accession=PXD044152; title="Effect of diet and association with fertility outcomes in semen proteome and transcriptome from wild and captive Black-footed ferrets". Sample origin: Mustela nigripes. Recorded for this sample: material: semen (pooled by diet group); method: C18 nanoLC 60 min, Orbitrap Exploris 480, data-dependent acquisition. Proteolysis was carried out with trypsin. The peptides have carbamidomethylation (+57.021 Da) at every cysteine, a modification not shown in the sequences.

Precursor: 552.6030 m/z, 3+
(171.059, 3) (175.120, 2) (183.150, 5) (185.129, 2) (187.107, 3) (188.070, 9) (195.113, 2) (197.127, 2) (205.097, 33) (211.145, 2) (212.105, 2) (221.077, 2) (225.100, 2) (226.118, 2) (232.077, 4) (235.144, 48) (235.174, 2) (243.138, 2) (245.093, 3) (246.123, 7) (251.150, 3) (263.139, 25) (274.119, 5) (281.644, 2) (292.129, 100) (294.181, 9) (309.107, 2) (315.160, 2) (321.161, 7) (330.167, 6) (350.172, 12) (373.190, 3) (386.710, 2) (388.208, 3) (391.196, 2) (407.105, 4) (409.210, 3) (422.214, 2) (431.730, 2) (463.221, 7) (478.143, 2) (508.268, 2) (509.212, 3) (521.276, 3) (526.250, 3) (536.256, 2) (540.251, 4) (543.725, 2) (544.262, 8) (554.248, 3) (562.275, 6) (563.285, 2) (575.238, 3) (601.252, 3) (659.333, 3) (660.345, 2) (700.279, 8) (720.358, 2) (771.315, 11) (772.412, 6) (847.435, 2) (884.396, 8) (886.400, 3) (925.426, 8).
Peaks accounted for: 294.181 y2+, 409.210 y3+, 540.251 y4+, 700.279 y5+, 771.315 y6+, 884.396 y7+, 251.150 b2+, 388.208 b3+, 562.275 b5+, 281.644 b5++, 659.333 b6+, 330.167 b6++, 772.412 b7+, 386.710 b7++, 391.196 y3-H2O+, 544.262 b5-H2O+, 321.161 b6-H2O++, 407.105 int(CMD), 478.143 int(ACMD)
Likeliest peptide: LHHSSPILACMDFK
Confidence in the match: good
Formula: C73H114N20O20S2 | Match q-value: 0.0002 | From protein: Zona pellucida binding protein 2 (ZPBP2, M3YU46) | Residues: 45-58 | Measured neutral mass: 1654.787 Da | Stretches of unproven order: L1-H2, F13-K14